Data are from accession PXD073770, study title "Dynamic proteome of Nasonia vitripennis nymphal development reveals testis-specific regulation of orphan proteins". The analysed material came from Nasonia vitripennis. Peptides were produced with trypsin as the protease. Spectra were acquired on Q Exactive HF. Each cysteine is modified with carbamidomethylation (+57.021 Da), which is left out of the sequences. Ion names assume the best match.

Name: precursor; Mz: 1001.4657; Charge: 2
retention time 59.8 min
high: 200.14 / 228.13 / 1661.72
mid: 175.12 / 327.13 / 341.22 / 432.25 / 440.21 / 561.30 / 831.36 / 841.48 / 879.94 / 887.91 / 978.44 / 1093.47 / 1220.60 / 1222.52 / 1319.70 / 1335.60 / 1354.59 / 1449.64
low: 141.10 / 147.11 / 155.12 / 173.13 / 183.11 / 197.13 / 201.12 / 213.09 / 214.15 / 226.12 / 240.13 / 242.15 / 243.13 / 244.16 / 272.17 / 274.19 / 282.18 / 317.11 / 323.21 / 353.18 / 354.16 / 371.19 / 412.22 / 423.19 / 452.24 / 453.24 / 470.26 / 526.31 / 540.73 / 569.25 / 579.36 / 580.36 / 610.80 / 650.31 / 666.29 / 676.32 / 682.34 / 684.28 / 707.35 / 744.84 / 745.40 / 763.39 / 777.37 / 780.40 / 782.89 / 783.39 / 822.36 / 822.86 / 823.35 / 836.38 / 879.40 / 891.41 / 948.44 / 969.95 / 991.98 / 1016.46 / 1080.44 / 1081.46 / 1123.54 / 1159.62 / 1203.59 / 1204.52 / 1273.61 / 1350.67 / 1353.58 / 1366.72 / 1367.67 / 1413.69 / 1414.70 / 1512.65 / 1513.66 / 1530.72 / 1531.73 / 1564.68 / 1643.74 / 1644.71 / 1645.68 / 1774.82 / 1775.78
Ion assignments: 175.12: y(1) +R; 274.19: y(2) +V; 432.25: y(4) +GT; 561.30: y(5) +E; 676.32: y(6) +D; 777.37: y(7) +T; 891.41: y(8) +N; 978.44: y(9) +S; 1093.47: y(10) +D; 1222.52: y(11) +E; 1335.60: y(12) +L; 1449.64: y(13) +N; 1564.68: y(14) +D; 1661.72: y(15) +P; 831.36: y(15)(2+); 887.91: y(16)(2+) +L; 228.13: b(2) +NI; 341.22: b(3) +L; 822.36: y(15)-H2O(2+); 822.86: y(15)-NH3(2+); 323.21: b(3)-H2O; 650.31: b(6)-NH3; 763.39: b(7)-NH3; 200.14: a(2); 173.13: internal TV-CO; 183.11: internal TV-H2O; 201.12: internal TV; 213.09: internal PD; 243.13: internal LE; 317.11: internal DSN; 327.13: internal PDN; 440.21: internal LPDN; 569.25: internal PDNLE; 684.28: internal PDNLED
Assignment: NILPDNLEDSNTDEGTVR
Estimated confidence: 0.90
Also possible: none found
Calculated mass: 2000.9287 Da
Error: -5.9 ppm
Explained intensity: 61%
Bonds covered: 15 of 17
Source protein: Vacuolar protein sorting-associated protein 35 (100120819, A0A7M7G6D6)